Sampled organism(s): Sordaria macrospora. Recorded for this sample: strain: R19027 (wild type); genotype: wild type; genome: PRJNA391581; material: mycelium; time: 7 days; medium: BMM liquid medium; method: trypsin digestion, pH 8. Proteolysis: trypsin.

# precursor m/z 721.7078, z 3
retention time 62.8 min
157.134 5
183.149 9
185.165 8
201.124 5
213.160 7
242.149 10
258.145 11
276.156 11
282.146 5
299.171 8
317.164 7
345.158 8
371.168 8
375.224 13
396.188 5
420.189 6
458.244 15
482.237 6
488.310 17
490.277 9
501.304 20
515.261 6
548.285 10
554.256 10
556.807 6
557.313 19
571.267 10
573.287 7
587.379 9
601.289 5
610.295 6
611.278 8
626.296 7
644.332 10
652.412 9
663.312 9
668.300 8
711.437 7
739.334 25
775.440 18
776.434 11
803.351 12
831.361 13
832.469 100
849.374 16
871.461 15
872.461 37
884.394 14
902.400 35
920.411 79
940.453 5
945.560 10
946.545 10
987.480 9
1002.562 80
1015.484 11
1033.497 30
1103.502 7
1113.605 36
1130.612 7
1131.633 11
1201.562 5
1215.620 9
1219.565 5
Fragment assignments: 276.156 = y2, 375.224 = y3, 488.310 = y4, 587.379 = y5, 775.440 = y7, 832.469 = y8, 945.560 = y9, 1002.562 = y10, 1130.612 = y11, 849.374 = b9, 920.411 = b10, 1033.497 = b11, 258.145 = y2-18, 1113.605 = y11-17, 556.807 = y11-18^2, 557.313 = y11-17^2, 554.256 = b6-18, 611.278 = b7-18, 668.300 = b8-18, 831.361 = b9-18, 902.400 = b10-18, 1015.484 = b11-18, 1201.562 = b13-17, 601.289 = b13-17^2, 185.165 = int(VL-28), 213.160 = int(VL), 242.149 = int(IQ), 299.171 = int(IQG), 345.158 = int(GGMV)
Best candidate: EGADKAGGYAIQGIGGMVLVEK (firm, 99%)
Formula: C94H155N25O31S
Theoretical neutral mass: 2162.1042 Da
Error: -1.2 ppm
Share of listed intensity explained: 63%
Bonds covered: 11 of 21
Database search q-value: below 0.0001
Source protein: Maf-like protein (SMACR_02861, A0A8S8ZX43)
Protein's organism: Sordaria macrospora
Order taken from the database: E1-Y9, G16-M17, E21-K22